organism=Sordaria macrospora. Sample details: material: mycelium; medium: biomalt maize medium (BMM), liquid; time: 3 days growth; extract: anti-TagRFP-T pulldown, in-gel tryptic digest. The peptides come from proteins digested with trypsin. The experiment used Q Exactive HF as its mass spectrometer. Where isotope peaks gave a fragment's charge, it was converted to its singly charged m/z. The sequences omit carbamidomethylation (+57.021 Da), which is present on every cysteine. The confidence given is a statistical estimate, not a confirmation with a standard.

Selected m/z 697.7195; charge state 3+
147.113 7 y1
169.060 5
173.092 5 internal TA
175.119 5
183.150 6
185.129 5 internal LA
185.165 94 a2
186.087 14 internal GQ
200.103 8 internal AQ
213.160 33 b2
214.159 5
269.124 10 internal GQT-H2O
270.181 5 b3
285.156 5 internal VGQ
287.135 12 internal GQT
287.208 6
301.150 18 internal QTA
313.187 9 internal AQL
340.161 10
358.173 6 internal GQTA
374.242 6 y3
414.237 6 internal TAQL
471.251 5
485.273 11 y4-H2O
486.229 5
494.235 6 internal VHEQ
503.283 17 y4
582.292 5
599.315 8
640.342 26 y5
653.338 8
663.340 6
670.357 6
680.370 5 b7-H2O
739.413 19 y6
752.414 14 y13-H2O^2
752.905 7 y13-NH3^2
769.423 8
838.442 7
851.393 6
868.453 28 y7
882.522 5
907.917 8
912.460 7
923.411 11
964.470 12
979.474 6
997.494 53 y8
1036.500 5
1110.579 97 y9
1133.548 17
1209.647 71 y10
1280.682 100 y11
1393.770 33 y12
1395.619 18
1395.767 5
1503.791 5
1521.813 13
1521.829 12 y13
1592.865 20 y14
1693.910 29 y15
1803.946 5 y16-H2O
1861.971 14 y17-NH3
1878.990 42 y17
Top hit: LVGQTAQLAVLEEVHEQVK (confidence 0.99)
Bond coverage: 16 of 18